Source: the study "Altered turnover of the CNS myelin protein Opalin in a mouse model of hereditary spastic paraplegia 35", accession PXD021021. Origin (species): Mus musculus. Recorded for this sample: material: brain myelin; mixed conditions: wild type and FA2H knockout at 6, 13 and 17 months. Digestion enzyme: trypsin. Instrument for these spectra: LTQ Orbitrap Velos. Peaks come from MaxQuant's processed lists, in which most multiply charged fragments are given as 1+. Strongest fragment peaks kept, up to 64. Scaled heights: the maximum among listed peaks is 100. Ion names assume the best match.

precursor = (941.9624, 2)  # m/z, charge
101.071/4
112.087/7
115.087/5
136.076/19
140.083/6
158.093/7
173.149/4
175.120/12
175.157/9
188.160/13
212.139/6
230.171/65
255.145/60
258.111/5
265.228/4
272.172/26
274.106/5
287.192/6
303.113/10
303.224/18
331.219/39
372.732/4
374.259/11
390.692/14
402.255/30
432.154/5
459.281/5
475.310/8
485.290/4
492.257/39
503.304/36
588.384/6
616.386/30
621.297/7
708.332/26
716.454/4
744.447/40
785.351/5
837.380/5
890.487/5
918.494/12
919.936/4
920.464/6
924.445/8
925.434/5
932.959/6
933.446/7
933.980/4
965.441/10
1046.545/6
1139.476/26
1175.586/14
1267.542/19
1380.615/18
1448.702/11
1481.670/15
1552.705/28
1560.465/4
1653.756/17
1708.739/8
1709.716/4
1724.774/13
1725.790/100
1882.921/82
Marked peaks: 175.12 (y1), 272.17 (y2), 492.26 (y4), 621.30 (y5), 708.33 (y6), 837.38 (y7), 965.44 (y8), 1139.48 (y9), 1267.54 (y10), 1380.62 (y11), 1481.67 (y12), 1552.71 (y13), 331.22 (b1), 402.26 (b2), 503.30 (b3), 616.39 (b4), 744.45 (b5), 918.49 (b6), 1046.55 (b7), 1175.59 (b8), 1448.70 (b11), 158.09 (y1-NH3), 255.15 (y2-NH3), 485.29 (b3-H2O), 303.22 (a1), 374.26 (a2), 475.31 (a3), 716.45 (a5), 932.96 (precursor-H2O++), 933.45 (precursor-NH3++), 1882.92 (precursor), 258.11 (internal QE), 274.11 (internal SEG), 303.11 (internal QC(+71.04)), 432.15 (internal C(+71.04)QE), 101.07 (immonium Q), 112.09 (immonium R-NH3), 136.08 (immonium Y), 230.17 (intact tag)
Candidates, best first:
1. (+229.16)-TATLQC(+71.04)QESEGYPR (99%)
Modified residues: a TMT 6/10/11-plex tag on the N-terminus and propionamide on C6
Mass error: +0.5 ppm
Matched intensity: 75%
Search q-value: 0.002
Species: Mus musculus
Precursor neutral mass: 1881.910 Da
Order taken from the database: none